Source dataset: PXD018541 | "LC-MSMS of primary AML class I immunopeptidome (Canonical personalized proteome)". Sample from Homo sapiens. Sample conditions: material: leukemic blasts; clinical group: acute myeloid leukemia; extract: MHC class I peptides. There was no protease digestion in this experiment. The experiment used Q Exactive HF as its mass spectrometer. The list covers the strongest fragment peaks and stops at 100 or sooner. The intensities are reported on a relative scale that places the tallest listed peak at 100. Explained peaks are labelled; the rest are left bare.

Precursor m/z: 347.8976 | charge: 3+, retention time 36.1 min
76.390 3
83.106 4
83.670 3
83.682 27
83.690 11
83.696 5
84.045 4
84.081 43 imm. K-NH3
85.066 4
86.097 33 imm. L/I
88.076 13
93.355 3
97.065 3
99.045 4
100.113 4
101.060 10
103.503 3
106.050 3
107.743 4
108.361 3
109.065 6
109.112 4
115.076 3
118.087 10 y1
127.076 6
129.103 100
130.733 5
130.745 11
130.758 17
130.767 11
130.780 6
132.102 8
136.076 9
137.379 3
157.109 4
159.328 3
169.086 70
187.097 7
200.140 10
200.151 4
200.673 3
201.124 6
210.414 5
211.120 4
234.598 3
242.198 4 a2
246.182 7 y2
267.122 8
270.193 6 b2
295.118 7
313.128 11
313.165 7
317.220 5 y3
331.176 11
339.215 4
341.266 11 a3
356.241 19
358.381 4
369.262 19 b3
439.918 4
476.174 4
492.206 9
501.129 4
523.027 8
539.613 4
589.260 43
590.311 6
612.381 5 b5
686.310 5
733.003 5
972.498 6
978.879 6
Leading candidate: RLVKDIAKV
How sure: fairly confident, 85%
Modifications: none
Formula: C47H88N14O12
Calculated monoisotopic mass: 1040.6706 Da
Mass error: +0.3 ppm
Intensity explained: 19%
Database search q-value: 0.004
Protein match: Actin-related protein T3 (ACTRT3, Q9BYD9)
Organism: Homo sapiens
Neutral mass: 1040.671 Da
Residues whose order the peaks leave open: R1-L2, K4-D5